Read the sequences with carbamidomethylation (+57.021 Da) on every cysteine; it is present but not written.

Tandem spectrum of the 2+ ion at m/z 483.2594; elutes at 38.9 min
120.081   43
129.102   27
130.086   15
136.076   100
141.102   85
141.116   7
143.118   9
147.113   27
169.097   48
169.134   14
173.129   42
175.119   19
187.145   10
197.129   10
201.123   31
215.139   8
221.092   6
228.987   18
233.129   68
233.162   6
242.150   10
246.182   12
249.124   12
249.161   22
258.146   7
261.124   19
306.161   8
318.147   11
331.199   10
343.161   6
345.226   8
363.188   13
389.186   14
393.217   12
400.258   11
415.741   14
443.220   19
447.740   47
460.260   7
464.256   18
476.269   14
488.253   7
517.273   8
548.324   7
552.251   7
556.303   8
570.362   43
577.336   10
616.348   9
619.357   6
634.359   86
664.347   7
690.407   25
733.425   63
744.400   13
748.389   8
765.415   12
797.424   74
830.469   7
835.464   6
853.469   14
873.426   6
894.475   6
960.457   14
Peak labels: {"129.102": "y1-H2O+", "130.086": "y1-NH3+", "136.076": "imm. Y", "141.102": "a2+", "147.113": "y1+", "169.097": "b2+", "221.092": "int YG", "233.129": "int PY-CO", "242.150": "int GLA", "246.182": "y2+", "261.124": "int PY", "318.147": "int PYG", "389.186": "b4+", "393.217": "y3+", "400.258": "y4-CH4SO+", "415.741": "y8-CH4SO++", "447.740": "y8++", "464.256": "y4+", "570.362": "y6-CH4SO+", "577.336": "y5+", "634.359": "y6+", "733.425": "y7-CH4SO+", "797.424": "y7+", "894.475": "y8+"}
Possible sequences:
- APYGLAM[+15.9949]VK	0.99
Chemical formula: C44H72N10O12S; Theoretical neutral mass: 964.5052 Da; Share of listed intensity explained: 62%; Backbone bonds with an ion: 8 of 8; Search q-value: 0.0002; Precursor neutral mass: 964.504 Da; Residues whose order the peaks leave open: none
Further peaks fit a co-eluting peptide: M[+15.9949]LDLSESTIHMR, charge 3, m/z 483.57; its peaks: y1+ 175.119, y2+ 306.161, y3+ 443.220, y4+ 556.303, y7+ 873.426, y8+ 960.457

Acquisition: The sample: organism: Metallosphaera javensis; material: whole cells; treatment: none (host monoculture). Protease used: trypsin. The fragmentation method was HCD, and the measurements were made on Orbitrap Exploris 480.